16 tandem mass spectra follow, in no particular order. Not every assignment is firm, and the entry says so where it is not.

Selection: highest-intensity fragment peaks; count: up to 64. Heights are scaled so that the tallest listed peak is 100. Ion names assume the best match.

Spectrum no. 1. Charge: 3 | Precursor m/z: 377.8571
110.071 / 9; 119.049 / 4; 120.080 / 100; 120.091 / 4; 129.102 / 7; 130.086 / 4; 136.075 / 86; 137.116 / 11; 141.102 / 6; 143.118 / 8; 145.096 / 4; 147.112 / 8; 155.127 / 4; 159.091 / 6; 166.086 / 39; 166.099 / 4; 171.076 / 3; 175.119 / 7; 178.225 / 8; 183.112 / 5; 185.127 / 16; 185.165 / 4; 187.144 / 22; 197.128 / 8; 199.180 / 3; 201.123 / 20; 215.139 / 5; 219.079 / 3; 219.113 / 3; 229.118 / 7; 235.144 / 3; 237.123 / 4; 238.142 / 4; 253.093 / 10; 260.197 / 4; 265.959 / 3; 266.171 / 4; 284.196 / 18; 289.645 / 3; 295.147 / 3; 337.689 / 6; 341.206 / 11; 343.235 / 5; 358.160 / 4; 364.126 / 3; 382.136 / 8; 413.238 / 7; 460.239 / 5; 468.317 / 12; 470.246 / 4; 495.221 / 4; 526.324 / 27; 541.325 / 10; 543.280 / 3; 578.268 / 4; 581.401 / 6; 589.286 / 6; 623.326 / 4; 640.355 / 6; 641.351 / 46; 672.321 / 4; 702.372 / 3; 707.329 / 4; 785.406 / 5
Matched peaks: no assignments
Match: unidentified

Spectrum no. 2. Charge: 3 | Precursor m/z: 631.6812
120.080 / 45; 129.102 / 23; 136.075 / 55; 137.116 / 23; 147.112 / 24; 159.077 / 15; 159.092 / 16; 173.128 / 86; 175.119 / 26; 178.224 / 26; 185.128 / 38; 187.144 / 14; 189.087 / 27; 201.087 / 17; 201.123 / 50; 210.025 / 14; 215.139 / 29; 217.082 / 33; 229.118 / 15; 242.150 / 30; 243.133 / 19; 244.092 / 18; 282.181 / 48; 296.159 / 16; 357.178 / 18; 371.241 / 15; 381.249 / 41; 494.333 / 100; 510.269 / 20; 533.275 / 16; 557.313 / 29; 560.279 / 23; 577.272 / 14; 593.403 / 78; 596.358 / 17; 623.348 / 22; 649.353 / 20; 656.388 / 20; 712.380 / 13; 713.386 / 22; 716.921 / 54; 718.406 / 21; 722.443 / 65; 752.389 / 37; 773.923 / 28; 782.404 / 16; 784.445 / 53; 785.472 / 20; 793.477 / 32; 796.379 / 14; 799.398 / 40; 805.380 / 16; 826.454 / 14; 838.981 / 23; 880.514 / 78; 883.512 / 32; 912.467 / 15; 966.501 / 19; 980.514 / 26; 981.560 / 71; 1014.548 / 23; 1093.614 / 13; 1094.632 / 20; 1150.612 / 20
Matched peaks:
- 185.128: y1 +R[Label:13C(6)15N(4)]
- 282.181: y2 +P
- 381.249: y3 +V
- 494.333: y4 +I
- 593.403: y5 +V
- 722.443: y6 +E
- 793.477: y7 +A
- 880.514: y8 +S
- 981.560: y9 +T
- 201.123: b2 +TV
- 799.398: b7
- 173.128: a2
- 357.178: int(NEL)
Match: TVNELQNLTSAEVIVPR[Label:13C(6)15N(4)]
Est. probability: 99%

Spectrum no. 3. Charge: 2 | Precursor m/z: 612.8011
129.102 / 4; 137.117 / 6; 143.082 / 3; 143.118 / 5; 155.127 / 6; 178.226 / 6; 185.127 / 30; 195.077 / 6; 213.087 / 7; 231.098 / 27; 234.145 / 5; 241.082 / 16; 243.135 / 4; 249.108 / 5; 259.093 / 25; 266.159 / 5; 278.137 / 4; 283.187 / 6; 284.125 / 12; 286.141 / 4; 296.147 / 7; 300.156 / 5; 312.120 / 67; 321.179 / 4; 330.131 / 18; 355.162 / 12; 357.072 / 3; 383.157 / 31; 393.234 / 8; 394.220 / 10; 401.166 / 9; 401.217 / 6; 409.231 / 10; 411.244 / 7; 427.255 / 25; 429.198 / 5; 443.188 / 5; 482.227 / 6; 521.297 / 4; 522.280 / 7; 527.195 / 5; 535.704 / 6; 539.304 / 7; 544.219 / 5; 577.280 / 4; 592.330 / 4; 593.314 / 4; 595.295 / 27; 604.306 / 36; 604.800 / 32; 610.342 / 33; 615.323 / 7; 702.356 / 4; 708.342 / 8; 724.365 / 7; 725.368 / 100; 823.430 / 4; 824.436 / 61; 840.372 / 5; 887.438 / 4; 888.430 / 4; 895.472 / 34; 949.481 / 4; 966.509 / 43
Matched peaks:
- 155.127: y1 +K[Label:13C(6)15N(2)]
- 283.187: y2 +Q
- 411.244: y3 +Q
- 539.304: y4 +Q
- 610.342: y5 +A
- 725.368: y6 +D
- 824.436: y7 +V
- 895.472: y8 +A
- 966.509: y9 +A
- 259.093: b2 +EE
- 330.131: b3 +A
- 401.166: b4 +A
- 137.117: y1-H2O
- 266.159: y2-NH3
- 393.234: y3-H2O
- 394.220: y3-NH3
- 521.297: y4-H2O
- 522.280: y4-NH3
- 593.314: y5-NH3
- 708.342: y6-NH3
- 949.481: y9-NH3
- 241.082: b2-H2O
- 312.120: b3-H2O
- 383.157: b4-H2O
- 482.227: b5-H2O
- 231.098: a2
- 143.082: int(AA)
- 286.141: int(AVD)
- 443.188: int(DAQQ)
Match: EEAAVDAQQQK[Label:13C(6)15N(2)]
Est. probability: 99%

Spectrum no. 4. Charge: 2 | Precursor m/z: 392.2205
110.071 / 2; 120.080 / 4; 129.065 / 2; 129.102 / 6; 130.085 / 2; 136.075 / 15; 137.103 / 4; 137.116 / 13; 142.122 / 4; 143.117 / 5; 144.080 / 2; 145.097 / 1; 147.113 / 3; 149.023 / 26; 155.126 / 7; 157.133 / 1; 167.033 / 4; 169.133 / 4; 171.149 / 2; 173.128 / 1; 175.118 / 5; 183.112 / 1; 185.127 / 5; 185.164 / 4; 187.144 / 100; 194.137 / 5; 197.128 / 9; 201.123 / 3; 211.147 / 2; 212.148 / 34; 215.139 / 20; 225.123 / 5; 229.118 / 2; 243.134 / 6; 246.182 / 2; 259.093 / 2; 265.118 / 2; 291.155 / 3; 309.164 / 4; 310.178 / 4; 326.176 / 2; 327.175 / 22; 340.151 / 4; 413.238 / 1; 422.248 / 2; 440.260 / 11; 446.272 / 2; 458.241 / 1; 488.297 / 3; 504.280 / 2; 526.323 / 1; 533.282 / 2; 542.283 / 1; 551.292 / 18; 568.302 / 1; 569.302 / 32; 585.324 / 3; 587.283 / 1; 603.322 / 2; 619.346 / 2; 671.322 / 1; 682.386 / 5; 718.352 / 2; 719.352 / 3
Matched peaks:
- 155.126: y1 +K[Label:13C(6)15N(2)]
- 212.148: y2 +G
- 327.175: y3 +D
- 440.260: y4 +L
- 569.302: y5 +E
- 682.386: y6 +I
- 215.139: b2 +TI
- 137.116: y1-H2O
- 194.137: y2-H2O
- 309.164: y3-H2O
- 422.248: y4-H2O
- 551.292: y5-H2O
- 197.128: b2-H2O
- 187.144: a2
- 201.123: int(LD-CO)
- 225.123: int(IE-H2O)
- 229.118: int(LD)
- 243.134: int(IE)
Match: TIELDGK[Label:13C(6)15N(2)]
Est. probability: 99%

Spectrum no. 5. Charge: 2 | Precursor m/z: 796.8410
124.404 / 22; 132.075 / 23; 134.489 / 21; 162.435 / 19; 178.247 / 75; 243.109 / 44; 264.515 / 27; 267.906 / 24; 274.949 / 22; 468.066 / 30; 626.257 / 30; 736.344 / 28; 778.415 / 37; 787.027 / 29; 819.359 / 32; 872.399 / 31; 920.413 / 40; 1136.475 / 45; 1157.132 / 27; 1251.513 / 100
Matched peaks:
- 819.359: y6
- 920.413: y7 +T
- 1136.475: y9 +SE
- 1251.513: y10 +D
- 626.257: y10^2
- 243.109: b2 +NQ
Match: NQVDSETHC[Carbamidomethyl]HAER[Label:13C(6)15N(4)]
Est. probability: 90%

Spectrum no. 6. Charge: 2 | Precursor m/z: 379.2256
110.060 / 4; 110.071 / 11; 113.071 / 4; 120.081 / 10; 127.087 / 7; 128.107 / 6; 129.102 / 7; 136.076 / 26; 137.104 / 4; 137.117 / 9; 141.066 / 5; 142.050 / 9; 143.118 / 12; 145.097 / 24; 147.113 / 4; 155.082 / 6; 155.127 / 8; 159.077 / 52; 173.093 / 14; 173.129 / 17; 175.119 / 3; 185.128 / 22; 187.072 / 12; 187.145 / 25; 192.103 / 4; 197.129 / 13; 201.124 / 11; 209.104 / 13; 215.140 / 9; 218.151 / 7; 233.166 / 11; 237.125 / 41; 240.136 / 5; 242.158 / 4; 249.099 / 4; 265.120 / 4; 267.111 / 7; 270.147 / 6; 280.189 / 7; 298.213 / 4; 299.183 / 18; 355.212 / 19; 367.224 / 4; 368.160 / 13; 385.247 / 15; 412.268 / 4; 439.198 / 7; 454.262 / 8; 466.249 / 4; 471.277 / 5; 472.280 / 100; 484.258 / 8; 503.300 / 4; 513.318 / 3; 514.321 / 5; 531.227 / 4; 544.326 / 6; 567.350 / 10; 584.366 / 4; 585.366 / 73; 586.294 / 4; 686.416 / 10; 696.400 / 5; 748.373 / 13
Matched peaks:
- 185.128: y1 +R[Label:13C(6)15N(4)]
- 298.213: y2 +I
- 385.247: y3 +S
- 472.280: y4 +S
- 585.366: y5 +L
- 686.416: y6 +T
- 173.093: b2 +AT
- 454.262: y4-H2O
- 567.350: y5-H2O
- 155.082: b2-H2O
- 145.097: a2
Match: ATLSSIR[Label:13C(6)15N(4)]
Est. probability: 99%

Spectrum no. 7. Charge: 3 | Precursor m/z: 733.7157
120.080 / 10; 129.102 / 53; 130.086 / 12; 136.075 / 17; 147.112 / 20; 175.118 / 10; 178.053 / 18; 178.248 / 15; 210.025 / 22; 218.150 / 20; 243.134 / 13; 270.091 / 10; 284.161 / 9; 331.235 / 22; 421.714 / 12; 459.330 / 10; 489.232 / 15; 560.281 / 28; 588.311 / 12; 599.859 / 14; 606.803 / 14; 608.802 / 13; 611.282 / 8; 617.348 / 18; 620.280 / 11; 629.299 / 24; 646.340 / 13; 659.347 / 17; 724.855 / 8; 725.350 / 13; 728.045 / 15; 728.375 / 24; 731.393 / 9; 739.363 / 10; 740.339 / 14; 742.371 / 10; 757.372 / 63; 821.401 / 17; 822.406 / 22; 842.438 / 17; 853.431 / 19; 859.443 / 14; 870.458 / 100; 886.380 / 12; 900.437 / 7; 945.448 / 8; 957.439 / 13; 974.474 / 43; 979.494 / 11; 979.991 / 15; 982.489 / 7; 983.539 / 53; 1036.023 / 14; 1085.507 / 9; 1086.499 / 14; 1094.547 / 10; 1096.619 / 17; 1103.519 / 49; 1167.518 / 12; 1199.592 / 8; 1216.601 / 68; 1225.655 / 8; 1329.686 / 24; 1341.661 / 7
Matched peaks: no assignments
Match: unknown

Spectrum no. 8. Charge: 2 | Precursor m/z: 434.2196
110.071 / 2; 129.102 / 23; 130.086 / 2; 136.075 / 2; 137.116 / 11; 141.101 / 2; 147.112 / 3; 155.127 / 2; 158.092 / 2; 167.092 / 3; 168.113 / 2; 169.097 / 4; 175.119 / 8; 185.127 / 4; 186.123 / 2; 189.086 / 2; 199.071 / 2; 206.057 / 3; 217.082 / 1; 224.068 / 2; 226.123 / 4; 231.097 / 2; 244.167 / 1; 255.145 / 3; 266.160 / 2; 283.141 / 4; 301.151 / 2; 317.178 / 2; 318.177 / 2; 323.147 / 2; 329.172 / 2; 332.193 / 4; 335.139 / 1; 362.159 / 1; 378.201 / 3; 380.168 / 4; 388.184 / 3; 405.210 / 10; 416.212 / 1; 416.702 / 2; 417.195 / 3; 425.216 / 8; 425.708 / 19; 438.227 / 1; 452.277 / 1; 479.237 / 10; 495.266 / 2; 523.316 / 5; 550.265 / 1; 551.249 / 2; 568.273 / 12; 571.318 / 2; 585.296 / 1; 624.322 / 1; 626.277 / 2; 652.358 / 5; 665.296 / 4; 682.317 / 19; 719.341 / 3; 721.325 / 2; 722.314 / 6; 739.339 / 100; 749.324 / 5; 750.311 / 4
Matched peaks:
- 175.119: y1 +R
- 318.177: y2 +E[Methyl]
- 405.210: y3 +S
- 568.273: y4 +Y
- 682.317: y5 +N
- 739.339: y6 +G
- 186.123: b2 +KG
- 550.265: b5 +NYS
- 158.092: y1-NH3
- 301.151: y2-NH3
- 388.184: y3-NH3
- 551.249: y4-NH3
- 665.296: y5-NH3
- 721.325: y6-H2O
- 722.314: y6-NH3
- 168.113: b2-H2O
- 169.097: b2-NH3
- 283.141: b3-NH3
- 425.216: p-H2O^2
- 425.708: p-NH3^2
- 231.097: int(SE[Methyl])
- 136.075: imm(Y)
Match: KGNYSE[Methyl]R
Est. probability: 90%

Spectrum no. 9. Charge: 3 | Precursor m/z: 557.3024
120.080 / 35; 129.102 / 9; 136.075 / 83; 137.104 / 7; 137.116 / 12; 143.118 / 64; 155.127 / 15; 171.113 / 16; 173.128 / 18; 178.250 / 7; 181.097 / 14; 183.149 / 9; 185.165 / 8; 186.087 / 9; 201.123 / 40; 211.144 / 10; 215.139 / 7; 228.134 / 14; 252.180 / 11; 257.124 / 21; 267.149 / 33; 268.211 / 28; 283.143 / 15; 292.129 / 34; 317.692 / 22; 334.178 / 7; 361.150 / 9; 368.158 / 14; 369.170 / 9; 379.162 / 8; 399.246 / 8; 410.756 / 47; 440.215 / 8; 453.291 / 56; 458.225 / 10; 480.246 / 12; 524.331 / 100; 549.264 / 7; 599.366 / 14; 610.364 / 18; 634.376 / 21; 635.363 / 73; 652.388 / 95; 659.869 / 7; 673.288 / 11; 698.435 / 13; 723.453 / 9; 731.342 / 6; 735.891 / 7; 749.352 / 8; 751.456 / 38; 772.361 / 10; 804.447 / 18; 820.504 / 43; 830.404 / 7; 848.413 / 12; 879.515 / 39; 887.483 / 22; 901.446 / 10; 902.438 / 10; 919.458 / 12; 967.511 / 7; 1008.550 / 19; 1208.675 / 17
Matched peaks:
- 155.127: y1 +K[Label:13C(6)15N(2)]
- 268.211: y2 +L
- 453.291: y4 +GQ
- 524.331: y5 +A
- 652.388: y6 +Q
- 751.456: y7 +V
- 879.515: y9 +GA
- 1008.550: y10 +E
- 1208.675: y12 +SL
- 171.113: b2 +GI
- 334.178: b3 +Y
- 549.264: b5 +QS
- 848.413: b8 +LEG
- 919.458: b9 +A
- 137.116: y1-H2O
- 635.363: y6-NH3
- 659.869: y13-H2O^2
- 830.404: b8-H2O
- 901.446: b9-H2O
- 902.438: b9-NH3
- 143.118: a2
- 173.128: int(SL-CO)
- 186.087: int(GQ)
- 201.123: int(SL)
- 228.134: int(VQ)
- 257.124: int(QAG)
- 292.129: int(YQ)
- 361.150: int(YQS-H2O)
- 379.162: int(YQS)
- 458.225: int(QSLE)
- 136.075: imm(Y)
Match: GIYQSLEGAVQAGQLK[Label:13C(6)15N(2)]
Est. probability: 99%

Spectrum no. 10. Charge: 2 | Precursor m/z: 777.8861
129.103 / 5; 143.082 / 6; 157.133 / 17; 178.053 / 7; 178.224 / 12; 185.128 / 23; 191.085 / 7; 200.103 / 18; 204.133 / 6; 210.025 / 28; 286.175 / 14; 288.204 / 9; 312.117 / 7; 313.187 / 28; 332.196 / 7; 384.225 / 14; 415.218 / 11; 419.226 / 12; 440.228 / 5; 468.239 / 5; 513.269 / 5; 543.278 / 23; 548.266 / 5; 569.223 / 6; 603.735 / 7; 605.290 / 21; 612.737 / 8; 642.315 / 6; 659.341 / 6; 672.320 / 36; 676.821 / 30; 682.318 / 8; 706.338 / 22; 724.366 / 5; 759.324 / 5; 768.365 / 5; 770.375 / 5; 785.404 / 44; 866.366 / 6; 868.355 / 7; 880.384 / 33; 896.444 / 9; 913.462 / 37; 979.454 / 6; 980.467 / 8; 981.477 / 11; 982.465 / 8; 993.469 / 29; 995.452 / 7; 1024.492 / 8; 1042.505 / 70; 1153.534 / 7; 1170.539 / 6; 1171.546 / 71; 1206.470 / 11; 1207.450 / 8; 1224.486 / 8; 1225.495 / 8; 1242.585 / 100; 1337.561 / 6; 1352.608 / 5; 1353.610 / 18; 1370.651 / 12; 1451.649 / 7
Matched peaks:
- 286.175: y2 +TR[Label:13C(6)15N(4)]
- 415.218: y3 +E
- 543.278: y4 +Q
- 672.320: y5 +E
- 785.404: y6 +L
- 913.462: y7 +Q
- 1042.505: y8 +E
- 1171.546: y9 +E
- 1242.585: y10 +A
- 185.128: b2 +LA
- 313.187: b3 +Q
- 384.225: b4 +A
- 513.269: b5 +E
- 642.315: b6 +E
- 770.375: b7 +Q
- 1370.651: b12
- 896.444: y7-NH3
- 1024.492: y8-H2O
- 1153.534: y9-H2O
- 676.821: y11-H2O^2
- 1353.610: b12-NH3
- 157.133: a2
- 200.103: int(AQ)
Match: LAQAEEQLEQETR[Label:13C(6)15N(4)]
Est. probability: 99%

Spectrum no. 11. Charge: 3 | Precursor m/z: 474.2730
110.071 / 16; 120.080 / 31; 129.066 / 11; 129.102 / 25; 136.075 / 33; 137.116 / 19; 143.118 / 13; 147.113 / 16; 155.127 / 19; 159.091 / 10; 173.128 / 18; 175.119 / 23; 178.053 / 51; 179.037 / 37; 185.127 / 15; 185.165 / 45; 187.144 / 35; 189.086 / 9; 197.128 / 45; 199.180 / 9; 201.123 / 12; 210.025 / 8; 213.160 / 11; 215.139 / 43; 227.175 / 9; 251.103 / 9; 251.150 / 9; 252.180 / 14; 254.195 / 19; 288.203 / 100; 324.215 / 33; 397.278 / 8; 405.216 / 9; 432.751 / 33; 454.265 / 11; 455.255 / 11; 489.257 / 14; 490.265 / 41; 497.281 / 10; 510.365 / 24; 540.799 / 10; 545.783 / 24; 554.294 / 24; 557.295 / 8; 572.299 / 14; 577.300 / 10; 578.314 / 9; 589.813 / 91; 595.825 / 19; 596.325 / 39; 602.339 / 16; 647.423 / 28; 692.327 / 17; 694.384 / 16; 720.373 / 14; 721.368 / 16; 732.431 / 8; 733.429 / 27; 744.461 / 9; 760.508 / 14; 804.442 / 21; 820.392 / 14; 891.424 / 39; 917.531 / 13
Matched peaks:
- 155.127: y1 +K[Label:13C(6)15N(2)]
- 252.180: y2 +P
- 497.281: y5 +ASS
- 804.442: y8 +AHV
- 917.531: y9 +L
- 540.799: y10^2 +Y
- 213.160: b2 +VI
- 137.116: y1-H2O
- 595.825: y11-H2O^2
- 185.165: a2
- 110.071: imm(H)
- 136.075: imm(Y)
Match: VIQYLAHVASSPK[Label:13C(6)15N(2)]
Est. probability: 85%
Runners-up: other, 15%

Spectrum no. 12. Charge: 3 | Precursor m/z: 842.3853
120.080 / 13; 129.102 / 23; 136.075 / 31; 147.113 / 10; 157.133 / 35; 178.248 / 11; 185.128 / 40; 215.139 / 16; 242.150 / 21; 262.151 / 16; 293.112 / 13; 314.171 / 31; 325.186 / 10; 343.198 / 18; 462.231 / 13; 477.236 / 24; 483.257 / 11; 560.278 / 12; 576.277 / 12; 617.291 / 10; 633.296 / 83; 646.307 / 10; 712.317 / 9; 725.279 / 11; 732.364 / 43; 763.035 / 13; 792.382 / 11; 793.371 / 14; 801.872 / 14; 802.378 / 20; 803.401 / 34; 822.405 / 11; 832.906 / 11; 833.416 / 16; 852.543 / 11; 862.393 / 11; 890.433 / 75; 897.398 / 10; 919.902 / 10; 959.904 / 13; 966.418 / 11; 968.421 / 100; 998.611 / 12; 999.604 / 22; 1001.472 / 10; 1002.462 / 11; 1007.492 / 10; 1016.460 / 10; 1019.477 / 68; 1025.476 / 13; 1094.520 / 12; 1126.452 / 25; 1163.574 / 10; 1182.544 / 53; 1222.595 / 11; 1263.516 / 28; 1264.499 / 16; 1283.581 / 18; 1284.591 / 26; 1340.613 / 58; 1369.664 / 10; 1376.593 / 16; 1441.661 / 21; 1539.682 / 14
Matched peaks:
- 725.279: y5
- 966.418: y7 +QI
- 1126.452: y8 +C[Carbamidomethyl]
- 1263.516: y9 +H
- 1376.593: y10 +L
- 1539.682: y11 +Y
- 919.902: y14^2 +NNA
- 968.421: y15^2 +P
- 185.128: b2 +AL
- 314.171: b3 +E
- 477.236: b4 +Y
- 959.904: y15-NH3^2
- 1016.460: y16-NH3^2
- 157.133: a2
- 325.186: int(IPN)
- 136.075: imm(Y)
Match: ALEYIPNNAYLHC[Carbamidomethyl]QIGC[Carbamidomethyl]C[Carbamidomethyl]YR[Label:13C(6)15N(4)]
Est. probability: 99%

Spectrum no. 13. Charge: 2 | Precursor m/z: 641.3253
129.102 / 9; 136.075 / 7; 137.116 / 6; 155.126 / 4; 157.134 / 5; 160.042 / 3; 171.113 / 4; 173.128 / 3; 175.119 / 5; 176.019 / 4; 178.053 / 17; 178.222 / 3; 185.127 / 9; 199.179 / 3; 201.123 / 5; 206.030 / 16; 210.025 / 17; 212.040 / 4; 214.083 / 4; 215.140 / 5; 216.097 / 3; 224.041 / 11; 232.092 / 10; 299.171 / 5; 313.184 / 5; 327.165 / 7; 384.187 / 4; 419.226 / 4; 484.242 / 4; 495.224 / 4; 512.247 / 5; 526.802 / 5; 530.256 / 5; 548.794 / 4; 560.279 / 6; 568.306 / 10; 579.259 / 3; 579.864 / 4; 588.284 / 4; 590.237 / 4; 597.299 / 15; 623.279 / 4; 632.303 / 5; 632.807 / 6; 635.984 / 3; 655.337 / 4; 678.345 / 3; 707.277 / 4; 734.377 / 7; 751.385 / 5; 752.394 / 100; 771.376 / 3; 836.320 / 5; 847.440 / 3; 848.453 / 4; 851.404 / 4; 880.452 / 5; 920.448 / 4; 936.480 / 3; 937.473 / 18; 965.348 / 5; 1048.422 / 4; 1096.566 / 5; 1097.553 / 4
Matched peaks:
- 185.127: y1 +R[Label:13C(6)15N(4)]
- 313.184: y2 +Q
- 568.306: y5 +PSA
- 655.337: y6 +S
- 752.394: y7 +P
- 880.452: y8 +Q
- 937.473: y9 +G
- 232.092: b3 +SGS
- 530.256: b6 +LGQ
- 734.377: y7-H2O
- 920.448: y9-NH3
- 214.083: b3-H2O
- 327.165: b4-H2O
- 384.187: b5-H2O
- 512.247: b6-H2O
- 632.807: p-NH3^2
- 171.113: int(LG)
- 173.128: int(SL-CO)
- 201.123: int(SL)
- 299.171: int(LGQ)
Match: SGSLGQPSPSAQR[Label:13C(6)15N(4)]
Est. probability: 99%

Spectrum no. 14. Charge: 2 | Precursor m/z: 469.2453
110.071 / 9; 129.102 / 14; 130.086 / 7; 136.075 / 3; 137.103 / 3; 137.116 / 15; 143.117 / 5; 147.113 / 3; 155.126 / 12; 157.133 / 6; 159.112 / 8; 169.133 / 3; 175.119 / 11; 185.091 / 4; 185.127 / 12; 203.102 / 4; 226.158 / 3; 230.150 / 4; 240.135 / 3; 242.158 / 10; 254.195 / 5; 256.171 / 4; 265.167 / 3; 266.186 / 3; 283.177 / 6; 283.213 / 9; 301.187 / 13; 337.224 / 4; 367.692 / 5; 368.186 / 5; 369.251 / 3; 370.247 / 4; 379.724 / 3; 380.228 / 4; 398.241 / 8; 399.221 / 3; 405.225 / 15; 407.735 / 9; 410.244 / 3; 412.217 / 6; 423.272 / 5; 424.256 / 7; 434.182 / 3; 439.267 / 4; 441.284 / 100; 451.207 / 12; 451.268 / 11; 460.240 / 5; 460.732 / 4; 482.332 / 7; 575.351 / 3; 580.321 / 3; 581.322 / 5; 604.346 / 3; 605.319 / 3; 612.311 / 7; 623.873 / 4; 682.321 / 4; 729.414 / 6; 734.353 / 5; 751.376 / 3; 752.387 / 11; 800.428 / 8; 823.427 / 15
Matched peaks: no assignments
Match: unassigned

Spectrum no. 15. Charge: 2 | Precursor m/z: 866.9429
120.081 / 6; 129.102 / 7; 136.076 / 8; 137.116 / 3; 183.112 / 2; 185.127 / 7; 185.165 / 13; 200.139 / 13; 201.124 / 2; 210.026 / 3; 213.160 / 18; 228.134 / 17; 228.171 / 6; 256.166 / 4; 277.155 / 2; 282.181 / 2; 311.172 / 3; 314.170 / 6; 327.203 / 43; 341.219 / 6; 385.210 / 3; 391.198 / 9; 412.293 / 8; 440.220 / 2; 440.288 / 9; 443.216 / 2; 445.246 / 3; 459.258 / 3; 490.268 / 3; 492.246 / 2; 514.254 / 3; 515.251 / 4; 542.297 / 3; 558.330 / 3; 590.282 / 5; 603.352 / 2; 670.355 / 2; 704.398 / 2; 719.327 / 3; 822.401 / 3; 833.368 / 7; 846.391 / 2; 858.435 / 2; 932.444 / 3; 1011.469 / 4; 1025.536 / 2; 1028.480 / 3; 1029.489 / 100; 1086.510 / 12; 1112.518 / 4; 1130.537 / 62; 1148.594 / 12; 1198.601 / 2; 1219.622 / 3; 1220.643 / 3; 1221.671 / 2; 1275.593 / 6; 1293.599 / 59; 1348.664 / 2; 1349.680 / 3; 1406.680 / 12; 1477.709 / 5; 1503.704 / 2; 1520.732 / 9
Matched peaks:
- 185.127: y1 +R[Label:13C(6)15N(4)]
- 314.170: y2 +E
- 443.216: y3 +E
- 590.282: y4 +F
- 719.327: y5 +E
- 833.368: y6 +N
- 932.444: y7 +V
- 1029.489: y8 +P
- 515.251: y8^2
- 1130.537: y9 +T
- 1293.599: y10 +Y
- 1406.680: y11 +L
- 1520.732: y12 +N
- 213.160: b2 +VL
- 327.203: b3 +N
- 440.288: b4 +L
- 603.352: b5 +Y
- 704.398: b6 +T
- 1112.518: y9-H2O
- 1275.593: y10-H2O
- 1503.704: y12-NH3
- 185.165: a2
- 412.293: a4
- 858.435: p-NH3^2
- 200.139: int(LN-CO)
- 228.134: int(LN)
- 277.155: int(LY)
- 311.172: int(PVN)
- 341.219: int(LNL)
- 391.198: int(NLY)
- 492.246: int(NLYT)
- 120.081: imm(F)
- 136.076: imm(Y)
Match: VLNLYTPVNEFEER[Label:13C(6)15N(4)]
Est. probability: 99%

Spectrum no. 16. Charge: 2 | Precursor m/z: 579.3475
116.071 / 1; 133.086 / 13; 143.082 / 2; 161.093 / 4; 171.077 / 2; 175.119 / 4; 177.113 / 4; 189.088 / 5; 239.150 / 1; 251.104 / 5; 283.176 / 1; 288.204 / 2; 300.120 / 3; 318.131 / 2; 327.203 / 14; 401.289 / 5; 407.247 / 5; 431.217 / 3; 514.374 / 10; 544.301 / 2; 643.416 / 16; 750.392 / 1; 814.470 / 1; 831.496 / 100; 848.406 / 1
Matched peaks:
- 175.119: y1 +R
- 288.204: y2 +I
- 401.289: y3 +L
- 514.374: y4 +L
Match: VNREGSLLIR picked at isotope +1
Est. probability: 50%
Runners-up: other, 50%

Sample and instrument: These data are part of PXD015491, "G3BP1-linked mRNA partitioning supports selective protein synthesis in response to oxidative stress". organism=Homo sapiens. The study asks how the stress granule nucleator G3BP1 partitions mRNAs and proteins under arsenite-induced oxidative stress in prostate cancer PC-3 cells. For proteomics, APEX proximity labelling compared heavy SILAC cells expressing APEX-G3BP1 with light SILAC cells expressing empty APEX vector, with or without arsenite. Biotinylated proteins were pulled down with streptavidin and the light and heavy samples were mixed per run. Sample conditions: strain: PC-3; material: cells; extract: streptavidin pull-down of APEX-biotinylated proteins; silac mix: light empty-vector APEX control and heavy APEX-G3BP1. Protease: trypsin. Instrument = Orbitrap Fusion Lumos; fragmentation = HCD.